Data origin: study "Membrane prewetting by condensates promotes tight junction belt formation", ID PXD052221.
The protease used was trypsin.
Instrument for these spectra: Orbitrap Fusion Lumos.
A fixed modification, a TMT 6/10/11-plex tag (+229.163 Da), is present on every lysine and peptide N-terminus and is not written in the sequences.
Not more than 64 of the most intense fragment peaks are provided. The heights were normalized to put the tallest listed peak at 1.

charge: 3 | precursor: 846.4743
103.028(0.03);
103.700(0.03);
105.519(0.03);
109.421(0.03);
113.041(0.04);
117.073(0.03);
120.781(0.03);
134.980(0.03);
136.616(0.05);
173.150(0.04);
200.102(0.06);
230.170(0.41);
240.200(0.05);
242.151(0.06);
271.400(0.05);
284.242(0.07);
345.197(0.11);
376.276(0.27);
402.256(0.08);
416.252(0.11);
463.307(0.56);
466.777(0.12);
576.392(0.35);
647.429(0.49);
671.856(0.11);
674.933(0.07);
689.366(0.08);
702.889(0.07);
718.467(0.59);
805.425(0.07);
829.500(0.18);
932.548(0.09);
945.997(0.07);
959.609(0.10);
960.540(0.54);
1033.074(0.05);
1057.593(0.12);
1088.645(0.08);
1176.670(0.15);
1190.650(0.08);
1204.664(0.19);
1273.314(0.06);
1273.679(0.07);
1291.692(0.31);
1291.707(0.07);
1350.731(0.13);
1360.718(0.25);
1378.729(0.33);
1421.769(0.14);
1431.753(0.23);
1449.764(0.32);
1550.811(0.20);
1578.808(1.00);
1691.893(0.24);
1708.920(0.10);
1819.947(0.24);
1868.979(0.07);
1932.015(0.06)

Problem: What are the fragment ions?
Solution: 376.276 -> y1 +K; 463.307 -> y2 +S; 576.392 -> y3 +L; 647.429 -> y4 +A; 718.467 -> y5 +A; 959.609 -> y7 +IQ; 1088.645 -> y8 +E; 345.197 -> b1 +D; 416.252 -> b3^2 +KE; 960.540 -> b4 +E; 1057.593 -> b5 +P; 1204.664 -> b6 +F; 1291.692 -> b7 +S; 1378.729 -> b8 +S; 1449.764 -> b9 +A; 1578.808 -> b10 +E; 1691.893 -> b11 +I; 1819.947 -> b12 +Q; 945.997 -> b13^2 +A; 829.500 -> y6-17; 1273.679 -> b7-18; 1360.718 -> b8-18; 1431.753 -> b9-18; 932.548 -> a4; 1176.670 -> a6; 1350.731 -> a8; 1421.769 -> a9; 1550.811 -> a10; 200.102 -> int. QA; 242.151 -> int. IQ; 230.170 -> tag ion

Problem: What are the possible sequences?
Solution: DKEEPFSSAEIQAALSK, 0.99

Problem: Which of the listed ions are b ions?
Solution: b1, b3, b4, b5, b6, b7, b8, b9, b10, b11, b12 and b13.